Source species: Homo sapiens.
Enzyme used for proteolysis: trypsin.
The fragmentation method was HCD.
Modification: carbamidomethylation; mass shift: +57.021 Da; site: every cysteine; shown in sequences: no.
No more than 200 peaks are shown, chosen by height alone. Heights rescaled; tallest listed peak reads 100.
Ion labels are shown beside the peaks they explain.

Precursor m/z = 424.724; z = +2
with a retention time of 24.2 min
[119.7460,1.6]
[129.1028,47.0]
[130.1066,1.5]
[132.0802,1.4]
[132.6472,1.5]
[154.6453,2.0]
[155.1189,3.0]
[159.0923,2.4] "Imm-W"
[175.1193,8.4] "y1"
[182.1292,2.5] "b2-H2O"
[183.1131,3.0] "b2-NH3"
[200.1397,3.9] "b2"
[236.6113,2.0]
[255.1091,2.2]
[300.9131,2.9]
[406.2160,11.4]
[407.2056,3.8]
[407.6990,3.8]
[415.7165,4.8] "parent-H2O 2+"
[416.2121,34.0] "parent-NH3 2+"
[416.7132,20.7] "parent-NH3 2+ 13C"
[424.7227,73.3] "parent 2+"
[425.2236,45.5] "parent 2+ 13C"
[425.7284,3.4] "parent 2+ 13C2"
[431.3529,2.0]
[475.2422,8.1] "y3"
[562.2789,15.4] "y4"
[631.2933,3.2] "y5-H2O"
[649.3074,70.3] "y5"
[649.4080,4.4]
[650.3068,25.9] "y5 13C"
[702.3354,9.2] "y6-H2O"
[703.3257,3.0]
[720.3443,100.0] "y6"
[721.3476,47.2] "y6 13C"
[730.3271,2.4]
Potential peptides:
1. KASSWNR (prob. 99%)
Modified residues: none
Calculated monoisotopic mass: 847.4300 Da
Backbone bonds with an ion: 5 of 6
Protein match: Neuronal-specific septin-3 (SEPTIN3, Q9UH03)
Residues: 89-95
Protein's organism: Homo sapiens
Residues the ladder does not order: W5-N6